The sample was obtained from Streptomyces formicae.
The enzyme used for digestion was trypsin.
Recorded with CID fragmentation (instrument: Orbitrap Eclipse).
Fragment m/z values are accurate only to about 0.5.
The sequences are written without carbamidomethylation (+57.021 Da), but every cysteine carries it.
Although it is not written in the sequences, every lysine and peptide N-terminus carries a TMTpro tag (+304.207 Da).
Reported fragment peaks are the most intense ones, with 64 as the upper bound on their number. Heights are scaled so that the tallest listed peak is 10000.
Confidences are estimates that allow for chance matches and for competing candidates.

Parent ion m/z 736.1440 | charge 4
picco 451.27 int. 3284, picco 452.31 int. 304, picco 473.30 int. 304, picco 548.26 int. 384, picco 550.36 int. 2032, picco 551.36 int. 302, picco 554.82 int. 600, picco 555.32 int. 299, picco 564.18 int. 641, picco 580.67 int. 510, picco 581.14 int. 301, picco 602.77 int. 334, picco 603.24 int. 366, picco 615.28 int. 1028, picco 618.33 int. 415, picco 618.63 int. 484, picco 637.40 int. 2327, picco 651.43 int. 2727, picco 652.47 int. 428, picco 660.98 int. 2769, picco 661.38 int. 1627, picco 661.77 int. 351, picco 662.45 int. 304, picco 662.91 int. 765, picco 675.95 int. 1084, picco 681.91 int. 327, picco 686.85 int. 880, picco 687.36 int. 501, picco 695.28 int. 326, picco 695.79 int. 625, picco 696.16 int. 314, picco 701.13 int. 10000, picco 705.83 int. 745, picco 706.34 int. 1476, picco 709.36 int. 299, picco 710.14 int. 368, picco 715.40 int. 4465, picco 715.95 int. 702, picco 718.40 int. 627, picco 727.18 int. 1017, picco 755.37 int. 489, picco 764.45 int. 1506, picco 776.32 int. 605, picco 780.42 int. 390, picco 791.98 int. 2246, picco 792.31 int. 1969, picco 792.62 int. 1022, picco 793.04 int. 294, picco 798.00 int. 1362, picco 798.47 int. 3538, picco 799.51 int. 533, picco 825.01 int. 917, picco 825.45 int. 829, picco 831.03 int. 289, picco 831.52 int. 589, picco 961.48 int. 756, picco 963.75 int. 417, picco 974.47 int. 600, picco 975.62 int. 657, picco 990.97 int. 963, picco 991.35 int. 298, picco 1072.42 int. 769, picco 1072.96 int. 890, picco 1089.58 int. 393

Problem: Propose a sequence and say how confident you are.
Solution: LVHACGFDSVPHDLGAYFTVK 99%

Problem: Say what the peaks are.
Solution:
451.27 → y1+
452.31 → y1+ isotope
550.36 → y2+
551.36 → y2+ isotope
651.43 → y3+
652.47 → y3+ isotope
715.40 → b17+++
764.45 → b18+++
780.42 → y4-H2O+
798.47 → y4+
799.51 → y4+ isotope
961.48 → y5+
990.97 → b16++
1072.96 → b17++

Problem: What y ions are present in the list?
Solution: y1, y2, y3, y4 and y5.

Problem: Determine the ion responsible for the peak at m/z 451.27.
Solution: The peak at m/z 451.27 comes from y1+, that is, the last residue (K), charge 1+.